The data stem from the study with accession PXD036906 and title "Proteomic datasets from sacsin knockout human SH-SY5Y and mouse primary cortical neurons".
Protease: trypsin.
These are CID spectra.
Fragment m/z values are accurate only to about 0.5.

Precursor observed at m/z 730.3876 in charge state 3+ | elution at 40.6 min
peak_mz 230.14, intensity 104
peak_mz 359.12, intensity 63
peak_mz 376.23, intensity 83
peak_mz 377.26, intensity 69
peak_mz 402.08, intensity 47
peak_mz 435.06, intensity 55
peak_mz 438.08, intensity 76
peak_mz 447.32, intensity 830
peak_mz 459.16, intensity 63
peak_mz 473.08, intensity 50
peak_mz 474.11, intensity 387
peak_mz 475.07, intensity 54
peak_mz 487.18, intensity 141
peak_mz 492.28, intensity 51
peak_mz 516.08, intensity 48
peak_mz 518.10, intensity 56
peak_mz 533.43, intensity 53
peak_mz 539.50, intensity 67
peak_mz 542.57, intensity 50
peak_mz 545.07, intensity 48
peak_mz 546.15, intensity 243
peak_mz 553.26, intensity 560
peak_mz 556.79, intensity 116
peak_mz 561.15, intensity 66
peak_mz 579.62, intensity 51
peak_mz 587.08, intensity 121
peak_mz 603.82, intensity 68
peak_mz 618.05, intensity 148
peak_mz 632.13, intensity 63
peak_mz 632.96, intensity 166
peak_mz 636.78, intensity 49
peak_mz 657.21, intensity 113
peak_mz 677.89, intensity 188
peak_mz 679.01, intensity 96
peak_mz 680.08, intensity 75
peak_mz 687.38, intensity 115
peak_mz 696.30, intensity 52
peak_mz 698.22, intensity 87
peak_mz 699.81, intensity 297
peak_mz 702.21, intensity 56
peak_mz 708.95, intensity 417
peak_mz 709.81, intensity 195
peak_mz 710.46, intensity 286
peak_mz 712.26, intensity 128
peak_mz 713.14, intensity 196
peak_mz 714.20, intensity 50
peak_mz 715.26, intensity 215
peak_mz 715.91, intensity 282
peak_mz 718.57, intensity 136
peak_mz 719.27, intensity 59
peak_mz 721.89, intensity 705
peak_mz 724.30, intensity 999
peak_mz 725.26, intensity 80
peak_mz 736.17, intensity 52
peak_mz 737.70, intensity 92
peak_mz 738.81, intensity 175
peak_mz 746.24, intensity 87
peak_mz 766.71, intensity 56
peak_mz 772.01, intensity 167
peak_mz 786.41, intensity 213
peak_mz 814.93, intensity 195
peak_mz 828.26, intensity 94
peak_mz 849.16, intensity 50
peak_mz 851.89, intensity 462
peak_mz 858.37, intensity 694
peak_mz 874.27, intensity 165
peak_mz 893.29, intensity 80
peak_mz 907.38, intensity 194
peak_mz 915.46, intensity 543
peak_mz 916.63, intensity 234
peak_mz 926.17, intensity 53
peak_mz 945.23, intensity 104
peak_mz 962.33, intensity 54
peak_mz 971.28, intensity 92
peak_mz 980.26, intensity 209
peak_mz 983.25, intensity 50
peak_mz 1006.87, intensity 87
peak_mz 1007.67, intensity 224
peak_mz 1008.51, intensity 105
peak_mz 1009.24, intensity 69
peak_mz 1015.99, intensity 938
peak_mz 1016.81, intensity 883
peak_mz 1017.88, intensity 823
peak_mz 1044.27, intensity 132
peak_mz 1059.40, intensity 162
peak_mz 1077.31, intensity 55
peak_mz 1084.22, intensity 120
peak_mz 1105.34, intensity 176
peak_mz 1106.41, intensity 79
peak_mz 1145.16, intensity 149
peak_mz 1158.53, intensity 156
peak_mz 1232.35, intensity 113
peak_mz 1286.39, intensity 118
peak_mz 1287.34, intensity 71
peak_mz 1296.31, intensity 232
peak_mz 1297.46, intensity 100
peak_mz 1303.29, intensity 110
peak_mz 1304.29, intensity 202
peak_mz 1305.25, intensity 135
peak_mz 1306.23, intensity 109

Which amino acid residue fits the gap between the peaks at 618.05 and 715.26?
A residue mass of 97.05, that of proline (P), matches the observed gap of 97.21.

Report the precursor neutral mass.
2188.141 Da [(m/z − 1.00728) × 3].

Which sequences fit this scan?
[TMT6plex]-EDSGPGPGGTPDC[Carbamidomethyl]K[TMT6plex]K[TMT6plex] [99%]

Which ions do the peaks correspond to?
* 376.23 = y(1)+
* 893.29 = y(3)+
* 447.32 = y(3)++
* 553.26 = y(5)++
* 603.82 = y(6)++
* 737.70 = y(10)++
* 786.41 = y(11)++
* 814.93 = y(12)++
* 858.37 = y(13)++
* 474.11 = b(2)+
* 561.15 = b(3)+
* 618.05 = b(4)+
* 715.26 = b(5)+
* 926.17 = b(8)+
* 983.25 = b(9)+
* 1084.22 = b(10)+
* 542.57 = b(10)++
* 1296.31 = b(12)+
* 724.30 = prec-H2O+++
* 475.07 = b(2)+ M+1
* 1297.46 = b(12)+ M+1

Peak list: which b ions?
b2, b3, b4, b5, b8, b9, b10 and b12.